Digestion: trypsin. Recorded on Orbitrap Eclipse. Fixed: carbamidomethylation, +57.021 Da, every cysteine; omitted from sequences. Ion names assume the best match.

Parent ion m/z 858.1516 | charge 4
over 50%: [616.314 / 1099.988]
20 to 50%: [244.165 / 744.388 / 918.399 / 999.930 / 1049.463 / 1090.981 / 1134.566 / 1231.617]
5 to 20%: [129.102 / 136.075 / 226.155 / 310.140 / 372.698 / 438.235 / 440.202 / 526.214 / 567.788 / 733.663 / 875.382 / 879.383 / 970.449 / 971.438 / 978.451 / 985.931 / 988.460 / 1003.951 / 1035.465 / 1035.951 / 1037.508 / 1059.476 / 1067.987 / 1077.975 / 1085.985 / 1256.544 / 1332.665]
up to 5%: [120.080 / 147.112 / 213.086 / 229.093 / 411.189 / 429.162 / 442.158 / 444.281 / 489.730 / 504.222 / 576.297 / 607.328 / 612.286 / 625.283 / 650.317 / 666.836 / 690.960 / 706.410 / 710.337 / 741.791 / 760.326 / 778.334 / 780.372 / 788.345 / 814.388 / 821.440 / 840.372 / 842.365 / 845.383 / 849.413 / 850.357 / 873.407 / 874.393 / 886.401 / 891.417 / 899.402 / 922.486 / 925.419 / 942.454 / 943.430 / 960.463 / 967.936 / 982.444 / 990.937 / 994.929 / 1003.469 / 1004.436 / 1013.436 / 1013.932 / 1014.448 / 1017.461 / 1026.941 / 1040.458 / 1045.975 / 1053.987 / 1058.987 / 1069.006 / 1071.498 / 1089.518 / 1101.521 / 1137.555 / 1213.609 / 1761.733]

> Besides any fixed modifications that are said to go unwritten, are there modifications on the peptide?
Yes, namely oxidation on M15.

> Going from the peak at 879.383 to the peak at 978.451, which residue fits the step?
The match is valine (V): gap 99.068, residue mass 99.068.

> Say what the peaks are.
120.080: imm F; 129.102: y1-H2O+; 136.075: imm Y; 147.112: y1+; 213.086: int(PD); 226.155: b2+; 244.165: y2+; 310.140: int(PPD); 411.189: int(TPPD); 429.162: int(PDTD); 438.235: b4+; 442.158: int(DPDN); 444.281: y4+; 489.730: b9++; 526.214: int(PPDTD); 567.788: y10++; 616.314: y11++; 625.283: int(PPDTDV); 650.317: b6+; 666.836: y12++; 706.410: y6+; 733.663: b18+++; 821.440: y7+; 879.383: b8+; 918.399: b15++; 922.486: y8+; 978.451: b9+; 999.930: b16++; 1037.508: y9+; 1040.458: b17-H2O++; 1049.463: b17++; 1090.981: b18-H2O++; 1099.988: b18++; 1134.566: y10+; 1213.609: y11-H2O+; 1231.617: y11+; 1256.544: b11+; 1332.665: y12+

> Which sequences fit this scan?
{"KPPDPDNDVYDFREM[+15.9949]YVTPPDTDVYSIPK": 0.99}

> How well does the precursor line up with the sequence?
The m/z should be 858.1512 in theory, so the error is +0.4 ppm.

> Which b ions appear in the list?
b2, b4, b6, b8, b9, b11, b15, b16, b17 and b18.

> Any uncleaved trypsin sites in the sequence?
The peptide has 1, after R13.

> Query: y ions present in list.
y1, y2, y4, y6, y7, y8, y9, y10, y11 and y12.